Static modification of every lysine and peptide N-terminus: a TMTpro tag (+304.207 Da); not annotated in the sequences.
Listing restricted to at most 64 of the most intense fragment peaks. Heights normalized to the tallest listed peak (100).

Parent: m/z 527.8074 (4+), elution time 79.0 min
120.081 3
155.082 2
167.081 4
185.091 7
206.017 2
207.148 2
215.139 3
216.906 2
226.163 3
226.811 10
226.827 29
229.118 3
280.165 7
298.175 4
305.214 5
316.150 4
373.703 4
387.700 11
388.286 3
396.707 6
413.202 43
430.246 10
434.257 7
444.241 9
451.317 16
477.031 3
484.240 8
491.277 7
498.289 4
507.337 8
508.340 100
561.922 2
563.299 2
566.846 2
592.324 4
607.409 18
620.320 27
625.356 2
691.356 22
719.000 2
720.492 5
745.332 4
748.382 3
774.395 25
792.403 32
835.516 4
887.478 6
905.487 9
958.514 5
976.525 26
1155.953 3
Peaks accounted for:
- y1, 451.317
- y1++, 226.163
- y2, 508.340
- y3, 607.409
- y4, 720.492
- y5, 835.516
- y8++, 566.846
- b1, 434.257
- b2, 491.277
- b3, 620.320
- b4, 691.356
- b5, 792.403
- b6, 905.487
- b7, 976.525
- b5-H2O, 774.395
- b6-H2O, 887.478
- b7-H2O, 958.514
- a3, 592.324
- internal-PS-H2O, 167.081
- internal-PS, 185.091
- internal-TL, 215.139
- internal-LD, 229.118
- internal-PSL-H2O, 280.165
- internal-PSL, 298.175
- internal-SLD, 316.150
- internal-PSLD, 413.202
- internal-PSLDLV, 625.356
- tag ion, 305.214
Match: EGEATLAPSLDLVGK - 99%
Formula: C81[13C]14H160N18[15N]4O30; Cleavages seen: 12 of 14; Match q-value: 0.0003; Measured neutral mass: 2107.200 Da; Residues the ladder does not order: P8-L10

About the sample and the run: The protease used was trypsin. MS used: Orbitrap Fusion Lumos.